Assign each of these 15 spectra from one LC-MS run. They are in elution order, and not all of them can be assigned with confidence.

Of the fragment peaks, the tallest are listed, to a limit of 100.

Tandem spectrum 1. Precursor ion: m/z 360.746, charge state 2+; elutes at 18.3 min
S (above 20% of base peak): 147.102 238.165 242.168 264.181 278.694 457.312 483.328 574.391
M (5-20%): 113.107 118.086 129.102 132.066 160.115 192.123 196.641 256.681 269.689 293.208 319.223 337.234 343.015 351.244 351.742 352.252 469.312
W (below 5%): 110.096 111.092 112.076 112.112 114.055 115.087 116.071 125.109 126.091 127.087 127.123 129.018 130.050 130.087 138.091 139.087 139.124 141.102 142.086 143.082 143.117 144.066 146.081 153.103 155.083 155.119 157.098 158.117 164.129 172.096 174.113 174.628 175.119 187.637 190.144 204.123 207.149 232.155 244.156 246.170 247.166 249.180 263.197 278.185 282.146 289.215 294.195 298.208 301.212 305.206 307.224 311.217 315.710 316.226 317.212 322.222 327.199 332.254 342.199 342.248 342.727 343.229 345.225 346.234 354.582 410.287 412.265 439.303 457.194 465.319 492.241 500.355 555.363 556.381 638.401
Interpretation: none found

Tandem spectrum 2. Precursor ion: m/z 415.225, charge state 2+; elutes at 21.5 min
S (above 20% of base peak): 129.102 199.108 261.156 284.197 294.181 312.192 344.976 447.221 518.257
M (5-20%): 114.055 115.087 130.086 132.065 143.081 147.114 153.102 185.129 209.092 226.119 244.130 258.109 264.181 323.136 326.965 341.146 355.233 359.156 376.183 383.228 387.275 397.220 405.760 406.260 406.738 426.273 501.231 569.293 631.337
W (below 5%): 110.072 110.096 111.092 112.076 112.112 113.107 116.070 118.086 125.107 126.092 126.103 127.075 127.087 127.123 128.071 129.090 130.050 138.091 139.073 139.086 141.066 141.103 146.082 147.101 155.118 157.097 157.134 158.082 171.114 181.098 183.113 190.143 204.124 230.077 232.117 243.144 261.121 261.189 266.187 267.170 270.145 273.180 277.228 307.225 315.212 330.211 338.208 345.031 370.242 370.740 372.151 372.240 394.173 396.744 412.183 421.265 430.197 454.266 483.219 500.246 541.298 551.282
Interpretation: unidentified

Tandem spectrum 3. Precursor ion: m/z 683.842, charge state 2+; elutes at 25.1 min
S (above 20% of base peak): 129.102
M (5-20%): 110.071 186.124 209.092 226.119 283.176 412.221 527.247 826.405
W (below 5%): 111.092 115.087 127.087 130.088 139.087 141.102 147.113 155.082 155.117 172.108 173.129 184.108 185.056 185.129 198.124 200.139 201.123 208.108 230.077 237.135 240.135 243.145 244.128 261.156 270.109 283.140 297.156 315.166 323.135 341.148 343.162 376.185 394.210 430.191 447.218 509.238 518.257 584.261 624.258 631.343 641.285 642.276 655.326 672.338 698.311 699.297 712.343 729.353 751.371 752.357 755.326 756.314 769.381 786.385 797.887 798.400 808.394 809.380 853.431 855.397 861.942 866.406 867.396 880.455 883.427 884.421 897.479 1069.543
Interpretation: KGSSGPTGPKGEAGH
Confidence: 55%
Competing matches: FITFENPADAKN (5%)
Peak identities, taking the likeliest candidate:
- y8+, 752.357
- y9+ +T, 853.431
- b2+ +KG, 186.124
- b8+, 672.338
- b9+ +P, 769.381
- b10+ +K, 897.479
- b4-NH3+, 343.162
- b9-H2O+, 751.371
- b9-H2O++, 376.185
- b10-NH3+, 880.455
- Imm-H, 110.071

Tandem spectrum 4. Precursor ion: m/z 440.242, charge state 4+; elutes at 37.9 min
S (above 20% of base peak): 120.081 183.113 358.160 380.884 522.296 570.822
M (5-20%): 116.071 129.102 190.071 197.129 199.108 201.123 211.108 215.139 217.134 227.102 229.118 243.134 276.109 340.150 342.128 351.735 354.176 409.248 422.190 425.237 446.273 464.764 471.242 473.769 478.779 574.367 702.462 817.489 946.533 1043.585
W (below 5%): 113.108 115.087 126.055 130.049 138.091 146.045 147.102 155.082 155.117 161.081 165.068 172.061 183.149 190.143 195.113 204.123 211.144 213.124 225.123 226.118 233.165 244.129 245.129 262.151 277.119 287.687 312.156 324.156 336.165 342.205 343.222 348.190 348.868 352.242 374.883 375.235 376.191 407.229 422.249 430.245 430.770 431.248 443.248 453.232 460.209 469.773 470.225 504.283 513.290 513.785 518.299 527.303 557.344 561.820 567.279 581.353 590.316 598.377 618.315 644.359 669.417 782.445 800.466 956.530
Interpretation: unidentified
Part of the spectrum fits: EVEIFPPEDKKAIRS/4 at m/z 440.24, with b2+ 229.118, y2+ 262.151, b3+ 358.160, y3+ 375.235, y4+ 446.273, b4+ 471.242, y5+ 574.367, b5+ 618.315, y6+ 702.462, y7+ 817.489, y8+ 946.533, y9+ 1043.585

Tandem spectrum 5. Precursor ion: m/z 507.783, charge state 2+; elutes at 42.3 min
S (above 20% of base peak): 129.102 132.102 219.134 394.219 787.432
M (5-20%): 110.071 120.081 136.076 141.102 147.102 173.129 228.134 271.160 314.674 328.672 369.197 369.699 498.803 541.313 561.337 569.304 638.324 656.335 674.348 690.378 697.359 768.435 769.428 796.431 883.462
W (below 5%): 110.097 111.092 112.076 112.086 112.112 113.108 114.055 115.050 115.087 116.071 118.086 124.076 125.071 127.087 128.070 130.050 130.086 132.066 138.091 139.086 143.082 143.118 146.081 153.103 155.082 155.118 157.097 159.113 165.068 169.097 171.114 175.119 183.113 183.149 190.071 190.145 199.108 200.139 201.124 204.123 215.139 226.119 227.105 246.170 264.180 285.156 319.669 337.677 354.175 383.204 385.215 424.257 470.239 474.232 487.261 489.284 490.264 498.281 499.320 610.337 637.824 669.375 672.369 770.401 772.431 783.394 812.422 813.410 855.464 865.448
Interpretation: GGLPERSVSL
Confidence: 98%
Competing matches: none close
Backbone bonds with an ion: 8 of 9; Taxon: Homo sapiens
Peak identities:
- y1+ +L, 132.102
- y2+ +S, 219.134
- y5+ +RSV, 561.337
- y6+ +E, 690.378
- y7+ +P, 787.432
- y7++, 394.219
- b2+ +GG, 115.050
- b3+ +L, 228.134
- b6+ +PER, 610.337
- b7+ +S, 697.359
- b8+ +V, 796.431
- b9+ +S, 883.462
- y2-H2O+, 201.124
- y6-H2O+, 672.369
- y7-H2O+, 769.428
- y7-NH3+, 770.401
- y7-H2O++, 385.215
- b9-H2O+, 865.448
- a3+, 200.139
- a8+, 768.435
- a9+, 855.464
- int GL-CO, 143.118
- int GL, 171.114
- int PE-CO, 199.108
- int PE, 227.105
- int PER, 383.204
- int PERS, 470.239
- int PERSV, 569.304
- int PERSVS, 656.335
- Imm-R-NH3, 112.086

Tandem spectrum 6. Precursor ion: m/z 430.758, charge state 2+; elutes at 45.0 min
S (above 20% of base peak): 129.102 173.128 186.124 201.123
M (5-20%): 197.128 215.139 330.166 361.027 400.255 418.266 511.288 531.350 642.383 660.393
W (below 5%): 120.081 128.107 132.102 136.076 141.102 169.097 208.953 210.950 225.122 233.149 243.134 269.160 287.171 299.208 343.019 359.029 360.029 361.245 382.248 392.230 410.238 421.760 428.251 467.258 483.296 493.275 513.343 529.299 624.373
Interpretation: SLEIGKTL
Confidence: 98%
Competing matches: none close
Backbone bonds with an ion: 6 of 7; Taxon: Homo sapiens
Peak identities:
- y1+ +L, 132.102
- y2+ +T, 233.149
- y3+ +K, 361.245
- y4+ +G, 418.266
- y5+ +I, 531.350
- y6+ +E, 660.393
- b2+ +SL, 201.123
- b3+ +E, 330.166
- y2-H2O+, 215.139
- y4-H2O+, 400.255
- y5-H2O+, 513.343
- y6-H2O+, 642.383
- a2+, 173.128
- int GK, 186.124
- int LE-H2O, 225.122
- int LE, 243.134
- int GKT-H2O, 269.160
- int GKT, 287.171
- int IGK, 299.208
- int EIGK, 428.251

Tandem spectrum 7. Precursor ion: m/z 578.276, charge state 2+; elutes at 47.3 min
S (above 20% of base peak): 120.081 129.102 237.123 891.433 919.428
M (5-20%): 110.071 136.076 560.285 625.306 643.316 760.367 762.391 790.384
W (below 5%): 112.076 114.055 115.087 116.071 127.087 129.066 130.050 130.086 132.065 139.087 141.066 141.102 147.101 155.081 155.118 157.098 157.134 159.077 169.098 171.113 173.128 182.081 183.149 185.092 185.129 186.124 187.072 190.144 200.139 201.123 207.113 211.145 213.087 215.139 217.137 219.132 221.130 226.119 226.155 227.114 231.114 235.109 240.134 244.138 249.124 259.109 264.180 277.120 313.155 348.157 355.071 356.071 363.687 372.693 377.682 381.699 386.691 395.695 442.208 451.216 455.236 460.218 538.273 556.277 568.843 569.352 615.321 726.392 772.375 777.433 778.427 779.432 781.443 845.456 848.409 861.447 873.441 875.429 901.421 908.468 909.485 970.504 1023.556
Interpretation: SRGPGTSFEFA
Confidence: 95%
Competing matches: none close
Backbone bonds with an ion: 5 of 10; Taxon: Homo sapiens
Peak identities:
- y2+ +FA, 237.123
- b2+ +SR, 244.138
- b5+ +GPG, 455.236
- b7+ +TS, 643.316
- b8+ +F, 790.384
- b8++, 395.695
- b9+ +E, 919.428
- b9++, 460.218
- y3-H2O+, 348.157
- b2-NH3+, 227.114
- b6-H2O+, 538.273
- b7-H2O+, 625.306
- b7-H2O++, 313.155
- b8-H2O+, 772.375
- b8-H2O++, 386.691
- b9-H2O+, 901.421
- b9-H2O++, 451.216
- a7+, 615.321
- a8+, 762.391
- a9+, 891.433
- int GP-CO, 127.087
- int GT-H2O, 141.066
- int GP, 155.081
- int GT, 159.077
- int SF-CO, 207.113
- int SF, 235.109
- int FE-CO, 249.124
- int FE-H2O, 259.109
- int FE, 277.120
- Imm-F, 120.081

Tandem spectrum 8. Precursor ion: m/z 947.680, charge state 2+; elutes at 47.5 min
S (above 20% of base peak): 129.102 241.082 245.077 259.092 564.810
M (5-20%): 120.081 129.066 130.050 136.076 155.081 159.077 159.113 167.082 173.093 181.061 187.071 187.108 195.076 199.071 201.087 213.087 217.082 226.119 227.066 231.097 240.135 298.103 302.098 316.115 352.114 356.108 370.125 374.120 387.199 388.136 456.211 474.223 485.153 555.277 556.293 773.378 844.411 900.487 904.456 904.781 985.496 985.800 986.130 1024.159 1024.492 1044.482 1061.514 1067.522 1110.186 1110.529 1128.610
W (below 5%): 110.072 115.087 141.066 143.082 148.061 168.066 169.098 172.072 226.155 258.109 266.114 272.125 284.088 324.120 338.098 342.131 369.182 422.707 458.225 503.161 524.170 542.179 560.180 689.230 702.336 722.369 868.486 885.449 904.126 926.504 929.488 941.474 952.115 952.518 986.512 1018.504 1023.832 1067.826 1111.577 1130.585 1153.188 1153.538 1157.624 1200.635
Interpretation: unknown

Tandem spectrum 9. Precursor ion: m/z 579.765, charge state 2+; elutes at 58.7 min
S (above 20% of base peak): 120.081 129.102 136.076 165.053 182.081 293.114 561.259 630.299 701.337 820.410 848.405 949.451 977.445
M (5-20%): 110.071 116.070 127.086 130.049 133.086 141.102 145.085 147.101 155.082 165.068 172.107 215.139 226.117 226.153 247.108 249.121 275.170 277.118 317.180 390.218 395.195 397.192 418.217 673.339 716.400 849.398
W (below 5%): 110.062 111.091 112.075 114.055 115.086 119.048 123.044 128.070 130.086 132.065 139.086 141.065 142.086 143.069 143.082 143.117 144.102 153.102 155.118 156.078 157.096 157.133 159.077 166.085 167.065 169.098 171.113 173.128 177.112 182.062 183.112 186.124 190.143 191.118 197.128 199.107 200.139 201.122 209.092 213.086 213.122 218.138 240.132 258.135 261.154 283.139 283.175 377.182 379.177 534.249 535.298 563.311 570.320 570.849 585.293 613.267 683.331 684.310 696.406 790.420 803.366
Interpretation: RNFPDAFEY
Confidence: 95%
Competing matches: none close
Backbone bonds with an ion: 5 of 8; Taxon: Homo sapiens
Peak identities:
- y1+ +Y, 182.081
- b3+ +RNF, 418.217
- b5+ +PD, 630.299
- b6+ +A, 701.337
- b7+ +F, 848.405
- b8+ +E, 977.445
- y2-H2O+, 293.114
- b5-NH3+, 613.267
- b6-H2O+, 683.331
- b6-NH3+, 684.310
- a6+, 673.339
- a7+, 820.410
- a8+, 949.451
- int PD, 213.086
- int FE-CO, 249.121
- int FE, 277.118
- Imm-F, 120.081
- Imm-Y, 136.076

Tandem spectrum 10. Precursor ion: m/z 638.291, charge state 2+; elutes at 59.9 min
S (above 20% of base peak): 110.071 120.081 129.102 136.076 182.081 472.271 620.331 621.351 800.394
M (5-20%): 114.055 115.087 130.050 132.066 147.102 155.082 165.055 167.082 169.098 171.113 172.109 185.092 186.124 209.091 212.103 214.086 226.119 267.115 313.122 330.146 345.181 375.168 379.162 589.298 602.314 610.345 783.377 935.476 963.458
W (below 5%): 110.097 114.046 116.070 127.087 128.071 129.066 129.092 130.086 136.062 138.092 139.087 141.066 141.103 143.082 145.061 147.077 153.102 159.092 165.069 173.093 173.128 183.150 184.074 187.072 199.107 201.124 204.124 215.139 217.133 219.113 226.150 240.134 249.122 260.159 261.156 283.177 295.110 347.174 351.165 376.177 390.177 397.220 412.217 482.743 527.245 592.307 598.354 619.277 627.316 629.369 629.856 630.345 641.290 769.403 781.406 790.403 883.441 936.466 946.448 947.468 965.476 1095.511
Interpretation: unknown

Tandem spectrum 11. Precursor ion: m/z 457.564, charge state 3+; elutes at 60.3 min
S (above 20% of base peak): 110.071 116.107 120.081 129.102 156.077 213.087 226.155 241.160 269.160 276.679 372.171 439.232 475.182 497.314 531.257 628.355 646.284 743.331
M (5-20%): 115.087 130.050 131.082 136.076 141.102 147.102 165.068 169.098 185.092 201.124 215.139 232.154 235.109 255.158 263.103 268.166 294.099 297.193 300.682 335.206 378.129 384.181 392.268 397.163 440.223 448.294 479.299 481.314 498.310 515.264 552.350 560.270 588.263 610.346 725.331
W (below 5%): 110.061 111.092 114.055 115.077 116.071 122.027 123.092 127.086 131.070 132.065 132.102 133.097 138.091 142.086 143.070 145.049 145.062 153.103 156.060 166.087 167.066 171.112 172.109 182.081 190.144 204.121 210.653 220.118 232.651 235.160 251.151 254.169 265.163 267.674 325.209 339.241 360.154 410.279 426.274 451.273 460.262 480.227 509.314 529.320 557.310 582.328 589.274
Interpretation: APKISMPDFDLH
Confidence: 99%
Competing matches: none close
Backbone bonds with an ion: 10 of 11; Taxon: Homo sapiens
Peak identities:
- y1+ +H, 156.077
- y2+ +L, 269.160
- y3+ +D, 384.181
- y4+ +F, 531.257
- y5+ +D, 646.284
- y6+ +P, 743.331
- y6++, 372.171
- b2+ +AP, 169.098
- b3+ +K, 297.193
- b4+ +I, 410.279
- b5+ +S, 497.314
- b6+ +M, 628.355
- y2-H2O+, 251.151
- y6-H2O+, 725.331
- b4-H2O+, 392.268
- b5-H2O+, 479.299
- b6-H2O+, 610.346
- a2+, 141.102
- int PD-CO, 185.092
- int IS, 201.124
- int PD, 213.087
- int PK, 226.155
- int DF-CO, 235.109
- int DF, 263.103
- int PKI, 339.241
- int PDF, 360.154
- int DFD, 378.129
- int PKIS, 426.274
- int KISM, 460.262
- int PDFD, 475.182
- int PKISM, 557.310
- int PDFDL, 588.263
- Imm-H, 110.071
- Imm-F, 120.081

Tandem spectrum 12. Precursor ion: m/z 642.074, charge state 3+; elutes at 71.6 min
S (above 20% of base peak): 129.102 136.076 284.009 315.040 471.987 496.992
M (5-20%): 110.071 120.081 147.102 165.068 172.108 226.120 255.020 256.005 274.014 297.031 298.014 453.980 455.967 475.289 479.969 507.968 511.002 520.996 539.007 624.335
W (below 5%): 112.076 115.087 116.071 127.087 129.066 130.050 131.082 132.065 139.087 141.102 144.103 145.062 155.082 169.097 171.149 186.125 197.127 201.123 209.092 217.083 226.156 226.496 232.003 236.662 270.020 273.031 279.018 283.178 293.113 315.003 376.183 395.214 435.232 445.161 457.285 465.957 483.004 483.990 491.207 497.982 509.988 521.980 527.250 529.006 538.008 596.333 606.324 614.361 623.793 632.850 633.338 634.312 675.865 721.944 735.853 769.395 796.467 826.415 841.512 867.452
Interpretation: no peptide assigned

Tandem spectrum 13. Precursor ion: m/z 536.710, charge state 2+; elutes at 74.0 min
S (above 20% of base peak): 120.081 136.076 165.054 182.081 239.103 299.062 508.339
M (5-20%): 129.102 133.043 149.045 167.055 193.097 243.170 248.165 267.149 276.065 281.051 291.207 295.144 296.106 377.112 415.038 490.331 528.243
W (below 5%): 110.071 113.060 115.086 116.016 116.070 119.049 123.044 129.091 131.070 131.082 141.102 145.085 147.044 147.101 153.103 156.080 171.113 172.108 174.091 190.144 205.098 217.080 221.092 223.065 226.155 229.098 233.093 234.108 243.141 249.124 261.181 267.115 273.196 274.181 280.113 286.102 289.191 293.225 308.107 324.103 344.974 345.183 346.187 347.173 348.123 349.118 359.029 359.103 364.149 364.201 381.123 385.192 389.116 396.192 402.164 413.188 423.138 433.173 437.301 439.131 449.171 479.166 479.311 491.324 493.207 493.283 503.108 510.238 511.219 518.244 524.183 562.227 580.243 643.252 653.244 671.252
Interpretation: not identified

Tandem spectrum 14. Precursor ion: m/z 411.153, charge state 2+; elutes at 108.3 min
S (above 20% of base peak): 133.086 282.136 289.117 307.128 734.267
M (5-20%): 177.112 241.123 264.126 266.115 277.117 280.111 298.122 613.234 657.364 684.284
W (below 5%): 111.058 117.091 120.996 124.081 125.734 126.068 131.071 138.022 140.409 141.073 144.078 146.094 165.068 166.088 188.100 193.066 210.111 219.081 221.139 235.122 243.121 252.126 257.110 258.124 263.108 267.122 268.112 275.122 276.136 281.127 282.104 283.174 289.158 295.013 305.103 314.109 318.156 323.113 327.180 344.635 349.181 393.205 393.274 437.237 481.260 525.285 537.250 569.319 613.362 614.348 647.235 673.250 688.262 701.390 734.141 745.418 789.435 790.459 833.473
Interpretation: not identified

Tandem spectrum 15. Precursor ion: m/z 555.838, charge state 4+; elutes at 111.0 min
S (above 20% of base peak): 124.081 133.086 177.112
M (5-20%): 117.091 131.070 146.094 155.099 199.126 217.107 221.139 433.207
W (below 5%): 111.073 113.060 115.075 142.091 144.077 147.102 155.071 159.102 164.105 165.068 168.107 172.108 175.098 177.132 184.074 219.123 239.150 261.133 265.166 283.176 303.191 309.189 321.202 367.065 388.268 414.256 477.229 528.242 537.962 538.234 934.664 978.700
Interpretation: no peptide assigned

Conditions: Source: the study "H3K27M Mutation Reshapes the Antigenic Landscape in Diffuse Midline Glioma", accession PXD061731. The sample originates from Homo sapiens. The study asks how the H3K27M histone mutation shapes HLA class I peptide presentation in paediatric diffuse midline glioma. Patient-derived H3K27M-mutant cell lines and isogenic lines with the mutant allele knocked out were profiled by immunopeptidomics, basal and after IFN-gamma stimulation. This subset holds the untreated BT245 parental and knockout samples, each as two acetonitrile fraction pools. Cell pellets lysed in CHAPS buffer; HLA-I complexes immunoprecipitated with W6/32 on magnetic protein A beads; acid elution, C18 cleanup, stepwise acetonitrile fractions pooled into three pools; nanoLC C18 90-min gradient, Orbitrap Exploris 480 DDA, HCD. Sample conditions: strain: BT245; material: cells; genotype: H3K27M knockout (mutant H3F3A allele disrupted); health: diffuse midline glioma, H3K27-altered; treatment: untreated; medium: tumour stem medium; extract: HLA class I immunoprecipitation (W6/32). The samples were not digested with a protease. Measured on Orbitrap Exploris 480 (HCD).